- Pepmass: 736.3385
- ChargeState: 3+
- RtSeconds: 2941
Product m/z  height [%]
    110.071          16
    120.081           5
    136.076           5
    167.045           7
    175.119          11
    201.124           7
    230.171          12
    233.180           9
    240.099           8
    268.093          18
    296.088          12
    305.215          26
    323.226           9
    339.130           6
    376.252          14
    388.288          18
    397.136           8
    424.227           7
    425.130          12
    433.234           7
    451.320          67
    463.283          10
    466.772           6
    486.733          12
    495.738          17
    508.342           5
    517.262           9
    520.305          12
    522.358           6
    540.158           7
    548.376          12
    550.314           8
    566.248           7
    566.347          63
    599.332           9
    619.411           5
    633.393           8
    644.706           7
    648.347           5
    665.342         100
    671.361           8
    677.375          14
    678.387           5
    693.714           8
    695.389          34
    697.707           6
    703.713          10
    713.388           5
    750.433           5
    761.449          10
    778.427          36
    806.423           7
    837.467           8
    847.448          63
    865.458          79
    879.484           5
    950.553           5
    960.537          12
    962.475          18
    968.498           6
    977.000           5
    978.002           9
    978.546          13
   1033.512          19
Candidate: (tmtpro)-ASSDLSIAS(ph)S(ph)EEDK(tmtpro) (near certain)
Calculated monoisotopic mass: 2205.9941 Da
Precursor mass error: -0.2 ppm
Explained intensity: 59%
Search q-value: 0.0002
Taxon: Homo sapiens
Neutral mass: 2205.994 Da
Order taken from the database: A8-E11
Labelled peaks: internal LS at 201.124, tag ion at 305.215, b1 at 376.252, y1 at 451.320, b2 at 463.283, b3 at 550.314, y7-H3PO4²⁺ at 566.248, y2 at 566.347, b4 at 665.342, y3-H2O at 677.375, y3 at 695.389, a5 at 750.433, b5 at 778.427, y4-H2O at 806.423, a6 at 837.467, b6-H2O at 847.448, b6 at 865.458, a7 at 950.553, b7-H2O at 960.537, b7 at 978.546

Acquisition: The origin of the sample is Homo sapiens. The sample: strain: HEC-50B; material: cells; time: 12 days culture; extract: phosphopeptides (Fe-NTA enrichment); mixed conditions: wild type and MAPK14 knockout, 2D monolayer and 3D spheroid; fraction: 4. Cleavage enzyme: trypsin. Recorded with HCD fragmentation (instrument: Orbitrap Exploris 480).